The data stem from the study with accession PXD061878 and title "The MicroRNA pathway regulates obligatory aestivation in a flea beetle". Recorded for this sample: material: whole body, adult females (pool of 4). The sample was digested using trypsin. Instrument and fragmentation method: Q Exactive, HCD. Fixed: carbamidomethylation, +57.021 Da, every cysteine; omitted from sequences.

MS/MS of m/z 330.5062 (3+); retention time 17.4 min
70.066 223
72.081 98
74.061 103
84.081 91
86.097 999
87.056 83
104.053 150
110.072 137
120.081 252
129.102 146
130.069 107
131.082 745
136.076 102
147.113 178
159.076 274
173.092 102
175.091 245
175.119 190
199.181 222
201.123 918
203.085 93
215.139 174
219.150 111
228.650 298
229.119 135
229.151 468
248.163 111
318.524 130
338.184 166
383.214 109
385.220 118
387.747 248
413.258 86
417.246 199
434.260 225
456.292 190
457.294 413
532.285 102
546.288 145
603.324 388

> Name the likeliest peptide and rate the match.
SADIAFHTK
Est. probability: 99%
Not ruled out: -

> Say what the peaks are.
74.061 -> y1++, 84.081 -> imm K-NH3, 86.097 -> imm L/I, 110.072 -> imm H, 120.081 -> imm F, 129.102 -> y1-H2O, 131.082 -> a2, 147.113 -> y1, 159.076 -> b2, 248.163 -> y2, 385.220 -> y3, 532.285 -> y4, 603.324 -> y5